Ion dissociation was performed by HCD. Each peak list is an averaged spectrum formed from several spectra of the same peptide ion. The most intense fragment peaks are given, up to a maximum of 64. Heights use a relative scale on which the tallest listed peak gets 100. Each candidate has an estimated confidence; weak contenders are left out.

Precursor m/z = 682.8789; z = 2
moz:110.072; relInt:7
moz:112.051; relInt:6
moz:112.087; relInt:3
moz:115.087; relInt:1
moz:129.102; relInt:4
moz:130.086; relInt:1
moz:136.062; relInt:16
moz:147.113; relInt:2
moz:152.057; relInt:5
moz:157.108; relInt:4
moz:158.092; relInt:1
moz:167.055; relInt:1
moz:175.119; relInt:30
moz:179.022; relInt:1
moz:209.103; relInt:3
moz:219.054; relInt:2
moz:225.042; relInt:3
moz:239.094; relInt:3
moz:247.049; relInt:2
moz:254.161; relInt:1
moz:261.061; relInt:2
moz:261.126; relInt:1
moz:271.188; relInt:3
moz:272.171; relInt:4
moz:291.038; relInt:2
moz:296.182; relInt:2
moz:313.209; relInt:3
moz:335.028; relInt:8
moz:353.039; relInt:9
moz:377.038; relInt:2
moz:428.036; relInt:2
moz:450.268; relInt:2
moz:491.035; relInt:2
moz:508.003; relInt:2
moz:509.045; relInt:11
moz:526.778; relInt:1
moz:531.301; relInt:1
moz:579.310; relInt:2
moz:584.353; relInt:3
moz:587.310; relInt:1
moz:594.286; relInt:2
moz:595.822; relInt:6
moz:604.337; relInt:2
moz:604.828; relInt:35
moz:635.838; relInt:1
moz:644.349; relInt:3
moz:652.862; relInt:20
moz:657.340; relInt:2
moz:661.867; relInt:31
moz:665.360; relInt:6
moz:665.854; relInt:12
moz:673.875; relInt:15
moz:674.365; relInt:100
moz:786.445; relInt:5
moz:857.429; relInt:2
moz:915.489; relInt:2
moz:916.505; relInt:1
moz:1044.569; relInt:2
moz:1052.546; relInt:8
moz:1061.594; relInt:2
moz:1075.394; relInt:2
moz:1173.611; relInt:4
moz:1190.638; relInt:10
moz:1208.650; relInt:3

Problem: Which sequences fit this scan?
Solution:
1) RRHEQLLQER: 0.99

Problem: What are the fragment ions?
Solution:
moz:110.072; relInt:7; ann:imm. H
moz:112.051; relInt:6; ann:?
moz:112.087; relInt:3; ann:imm. R-NH3
moz:115.087; relInt:1; ann:?
moz:129.102; relInt:4; ann:?
moz:130.086; relInt:1; ann:?
moz:136.062; relInt:16; ann:?
moz:147.113; relInt:2; ann:?
moz:152.057; relInt:5; ann:?
moz:157.108; relInt:4; ann:y1-H2O
moz:158.092; relInt:1; ann:y1-NH3
moz:167.055; relInt:1; ann:?
moz:175.119; relInt:30; ann:y1
moz:179.022; relInt:1; ann:?
moz:209.103; relInt:3; ann:?
moz:219.054; relInt:2; ann:?
moz:225.042; relInt:3; ann:?
moz:239.094; relInt:3; ann:?
moz:247.049; relInt:2; ann:?
moz:254.161; relInt:1; ann:?
moz:261.061; relInt:2; ann:?
moz:261.126; relInt:1; ann:?
moz:271.188; relInt:3; ann:?
moz:272.171; relInt:4; ann:?
moz:291.038; relInt:2; ann:?
moz:296.182; relInt:2; ann:b2-NH3
moz:313.209; relInt:3; ann:b2
moz:335.028; relInt:8; ann:?
moz:353.039; relInt:9; ann:?
moz:377.038; relInt:2; ann:?
moz:428.036; relInt:2; ann:?
moz:450.268; relInt:2; ann:b3
moz:491.035; relInt:2; ann:?
moz:508.003; relInt:2; ann:?
moz:509.045; relInt:11; ann:?
moz:526.778; relInt:1; ann:y8^2
moz:531.301; relInt:1; ann:b8^2
moz:579.310; relInt:2; ann:b4
moz:584.353; relInt:3; ann:?
moz:587.310; relInt:1; ann:b9-NH3^2
moz:594.286; relInt:2; ann:?
moz:595.822; relInt:6; ann:b9^2
moz:604.337; relInt:2; ann:?
moz:604.828; relInt:35; ann:y9^2
moz:635.838; relInt:1; ann:?
moz:644.349; relInt:3; ann:?
moz:652.862; relInt:20; ann:?
moz:657.340; relInt:2; ann:?
moz:661.867; relInt:31; ann:?
moz:665.360; relInt:6; ann:?
moz:665.854; relInt:12; ann:?
moz:673.875; relInt:15; ann:prec-H2O^2
moz:674.365; relInt:100; ann:prec-NH3^2
moz:786.445; relInt:5; ann:y6
moz:857.429; relInt:2; ann:?
moz:915.489; relInt:2; ann:y7
moz:916.505; relInt:1; ann:b7-NH3
moz:1044.569; relInt:2; ann:b8-NH3
moz:1052.546; relInt:8; ann:y8
moz:1061.594; relInt:2; ann:b8
moz:1075.394; relInt:2; ann:?
moz:1173.611; relInt:4; ann:b9-NH3
moz:1190.638; relInt:10; ann:b9
moz:1208.650; relInt:3; ann:y9

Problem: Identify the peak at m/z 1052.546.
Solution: The peak at m/z 1052.546 is assigned to y8, which represents the last 8 residues (HEQLLQER), charge 1+.

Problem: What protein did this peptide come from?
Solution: Glycerol-3-phosphate transporter (glpT, P08194), residues 440 to 449.